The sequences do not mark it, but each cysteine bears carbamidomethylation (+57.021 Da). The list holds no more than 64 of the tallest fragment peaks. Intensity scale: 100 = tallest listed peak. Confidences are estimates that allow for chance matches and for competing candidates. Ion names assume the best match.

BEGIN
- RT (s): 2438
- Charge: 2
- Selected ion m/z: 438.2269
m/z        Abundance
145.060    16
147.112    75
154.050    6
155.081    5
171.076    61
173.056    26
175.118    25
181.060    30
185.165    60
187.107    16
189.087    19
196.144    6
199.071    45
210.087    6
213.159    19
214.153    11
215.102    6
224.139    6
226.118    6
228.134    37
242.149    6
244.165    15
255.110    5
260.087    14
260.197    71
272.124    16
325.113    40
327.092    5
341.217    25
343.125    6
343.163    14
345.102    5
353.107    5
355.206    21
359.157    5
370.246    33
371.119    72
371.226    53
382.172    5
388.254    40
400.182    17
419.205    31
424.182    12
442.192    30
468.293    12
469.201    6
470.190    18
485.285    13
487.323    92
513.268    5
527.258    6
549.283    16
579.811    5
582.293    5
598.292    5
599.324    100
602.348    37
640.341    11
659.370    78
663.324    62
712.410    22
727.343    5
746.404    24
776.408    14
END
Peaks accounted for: 487.323 = y4, 659.370 = y6, 147.112 = y1, 371.119 = b4-18, 260.197 = y2, 371.226 = y3-17, 199.071 = b2-18, 388.254 = y3, 228.134 = VQ internal, 602.348 = y5, 370.246 = y3-18, 173.056 = GD internal, 341.217 = VQI internal, 746.404 = y7, 189.087 = a2, 470.190 = b5-18, 400.182 = GDVQ internal, 145.060 = SG internal, 272.124 = GDV internal, 187.107 = DV-28 internal, 244.165 = y4(2+), 343.163 = DVQ internal, 260.087 = SGD internal, 214.153 = QI-28 internal, 242.149 = QI internal, 215.102 = DV internal, 359.157 = SGDV internal
Best match: ESGDVQIK, 0.99
Modified residues: none
Molecular formula: C36H62N10O15
Precursor error: -0.4 ppm
Explained intensity: 56%
Source protein: Peptidase C39-like domain-containing protein (B9G79_13360, A0A1Z3NAL1)
Precursor neutral mass: 874.439 Da
Order not shown by the fragments: none

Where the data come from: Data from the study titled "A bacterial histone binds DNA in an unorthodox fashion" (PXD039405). Digested with trypsin. Peptide fragmentation: HCD.